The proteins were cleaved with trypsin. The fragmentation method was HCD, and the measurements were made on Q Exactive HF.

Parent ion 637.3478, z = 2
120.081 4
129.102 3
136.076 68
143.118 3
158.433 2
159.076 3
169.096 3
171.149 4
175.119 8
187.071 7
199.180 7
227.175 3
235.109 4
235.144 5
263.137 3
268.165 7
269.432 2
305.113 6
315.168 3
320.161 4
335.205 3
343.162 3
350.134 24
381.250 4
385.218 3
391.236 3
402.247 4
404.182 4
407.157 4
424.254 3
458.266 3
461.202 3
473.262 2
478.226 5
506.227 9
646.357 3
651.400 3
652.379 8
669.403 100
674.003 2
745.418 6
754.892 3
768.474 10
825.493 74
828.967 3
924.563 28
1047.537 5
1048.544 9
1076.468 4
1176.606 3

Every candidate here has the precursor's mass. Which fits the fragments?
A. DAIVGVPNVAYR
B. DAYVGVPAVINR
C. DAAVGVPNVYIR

B, peptide DAYVGVPAVINR. Matched fragment ions of the b and y series: 3 for A, 10 for B and 2 for C.

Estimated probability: 0.99
Fragment matches:
  136.076 imm Y
  159.076 a2
  169.096 int PA
  175.119 y1
  187.071 b2
  235.109 int AY
  235.144 int YV-CO
  263.137 int YV
  268.165 int VPA
  320.161 int YVG
  335.205 y6++
  350.134 b3
  381.250 int PAVI
  385.218 y3-NH3
  402.247 y3
  478.226 a5
  506.227 b5
  652.379 y6-NH3
  669.403 y6
  768.474 y7
  825.493 y8
  924.563 y9